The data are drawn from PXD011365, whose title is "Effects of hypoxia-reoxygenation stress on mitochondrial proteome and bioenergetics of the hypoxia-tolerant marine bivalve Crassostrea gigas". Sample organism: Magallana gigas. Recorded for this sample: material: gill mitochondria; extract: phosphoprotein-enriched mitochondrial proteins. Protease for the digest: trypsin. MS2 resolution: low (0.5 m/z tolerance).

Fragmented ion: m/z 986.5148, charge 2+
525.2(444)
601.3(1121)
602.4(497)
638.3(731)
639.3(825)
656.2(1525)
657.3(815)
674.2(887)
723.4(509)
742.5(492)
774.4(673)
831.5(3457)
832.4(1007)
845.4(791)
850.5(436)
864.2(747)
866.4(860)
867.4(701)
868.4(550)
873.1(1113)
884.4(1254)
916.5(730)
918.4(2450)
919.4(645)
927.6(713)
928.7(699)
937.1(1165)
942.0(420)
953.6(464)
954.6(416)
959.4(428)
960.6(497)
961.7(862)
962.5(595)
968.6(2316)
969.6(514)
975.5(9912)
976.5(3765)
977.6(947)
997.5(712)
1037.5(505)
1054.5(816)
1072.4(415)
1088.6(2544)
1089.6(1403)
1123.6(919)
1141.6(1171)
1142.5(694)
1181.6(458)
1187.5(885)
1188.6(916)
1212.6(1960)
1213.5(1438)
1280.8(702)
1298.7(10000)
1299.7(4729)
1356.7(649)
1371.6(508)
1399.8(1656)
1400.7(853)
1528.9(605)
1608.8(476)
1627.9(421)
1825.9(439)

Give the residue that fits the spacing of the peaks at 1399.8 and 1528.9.
Observed 129.1, residue mass 129.0, matched to glutamate (E).

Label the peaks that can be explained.
831.5: y8; 918.4: y9; 975.5: y10; 1088.6: y11; 601.3: y12++; 1298.7: y13; 1399.8: y14; 1528.9: y15; 873.1: y17++; 674.2: b6; 884.4: b8; 997.5: b9; 1054.5: b10; 1141.6: b11; 1825.9: b18; 1280.8: y13-H2O; 656.2: b6-H2O; 866.4: b8-H2O; 1037.5: b10-NH3; 1123.6: b11-H2O; 1608.8: b16-H2O; 832.4: y8 isotope; 919.4: y9 isotope; 976.5: y10 isotope; 1089.6: y11 isotope; 1142.5: b11 isotope; 1299.7: y13 isotope; 1400.7: y14 isotope

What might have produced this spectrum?
INSEETPLLGSPTTSVAQK
Posterior probability: 0.99

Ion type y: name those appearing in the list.
y8, y9, y10, y11, y12, y13, y14, y15 and y17.

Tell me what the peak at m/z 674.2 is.
What appears at m/z 674.2 is b6, namely the first 6 residues (INSEET), charge 1+.

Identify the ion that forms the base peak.
Peak at m/z 1298.7, assigned y13: the last 13 residues (PLLGSPTTSVAQK), charge 1+.

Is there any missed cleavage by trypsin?
There are none.